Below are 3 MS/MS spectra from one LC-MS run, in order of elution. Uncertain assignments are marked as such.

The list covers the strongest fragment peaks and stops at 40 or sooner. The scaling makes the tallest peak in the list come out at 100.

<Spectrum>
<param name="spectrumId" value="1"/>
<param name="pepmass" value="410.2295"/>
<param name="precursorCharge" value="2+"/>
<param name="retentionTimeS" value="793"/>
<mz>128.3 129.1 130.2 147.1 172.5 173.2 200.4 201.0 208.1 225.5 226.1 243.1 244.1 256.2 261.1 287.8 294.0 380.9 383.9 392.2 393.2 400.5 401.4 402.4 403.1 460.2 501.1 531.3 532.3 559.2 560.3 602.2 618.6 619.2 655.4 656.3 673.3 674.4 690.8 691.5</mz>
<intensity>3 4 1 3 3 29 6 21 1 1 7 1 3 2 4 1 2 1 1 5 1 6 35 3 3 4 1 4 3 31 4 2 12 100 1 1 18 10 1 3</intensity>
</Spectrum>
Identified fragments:
- y(6), 619.2
- precursor-H2O 2+, 401.4
- a(2), 173.2
- b(7), 673.3
- b(7) isotope, 674.4
- y(1)-H2O, 129.1
- y(1), 147.1
Plausible peptides:
1) SISNSLAK, 65%

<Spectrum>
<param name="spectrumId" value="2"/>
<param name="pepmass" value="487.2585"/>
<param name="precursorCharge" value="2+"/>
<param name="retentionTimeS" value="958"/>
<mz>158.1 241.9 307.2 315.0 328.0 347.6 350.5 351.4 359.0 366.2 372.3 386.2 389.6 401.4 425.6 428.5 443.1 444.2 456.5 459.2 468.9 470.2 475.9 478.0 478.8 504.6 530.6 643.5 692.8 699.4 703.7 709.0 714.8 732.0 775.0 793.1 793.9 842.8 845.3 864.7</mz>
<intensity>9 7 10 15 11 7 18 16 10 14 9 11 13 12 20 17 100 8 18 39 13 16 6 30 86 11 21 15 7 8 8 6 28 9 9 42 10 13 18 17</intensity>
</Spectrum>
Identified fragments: none
Plausible peptides: unknown

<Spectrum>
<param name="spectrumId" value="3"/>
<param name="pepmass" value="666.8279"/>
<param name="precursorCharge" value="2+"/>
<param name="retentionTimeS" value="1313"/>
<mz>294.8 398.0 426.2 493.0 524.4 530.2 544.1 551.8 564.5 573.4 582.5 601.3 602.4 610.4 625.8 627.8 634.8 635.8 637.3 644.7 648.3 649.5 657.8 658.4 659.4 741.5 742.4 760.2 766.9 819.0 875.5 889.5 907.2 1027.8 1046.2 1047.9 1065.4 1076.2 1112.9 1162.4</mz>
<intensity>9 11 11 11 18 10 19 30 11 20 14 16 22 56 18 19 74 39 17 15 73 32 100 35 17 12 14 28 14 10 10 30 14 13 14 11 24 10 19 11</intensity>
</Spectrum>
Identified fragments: none
Plausible peptides: unknown

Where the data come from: The sample originates from Trichococcus patagoniensis. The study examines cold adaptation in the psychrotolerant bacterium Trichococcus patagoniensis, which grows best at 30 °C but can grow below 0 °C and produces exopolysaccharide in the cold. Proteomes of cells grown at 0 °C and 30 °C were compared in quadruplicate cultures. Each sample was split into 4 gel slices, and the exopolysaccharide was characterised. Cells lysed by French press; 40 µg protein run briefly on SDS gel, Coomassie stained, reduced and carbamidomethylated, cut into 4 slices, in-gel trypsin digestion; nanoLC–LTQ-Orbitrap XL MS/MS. Sample details: strain: DSM 18806T; material: cells; treatment: growth at 30 °C; extract: French press lysate, in-gel tryptic digest; fraction: gel slice a. The proteins had been digested by trypsin. Peptides were fragmented with CID. Fragment m/z values are accurate only to about 0.5.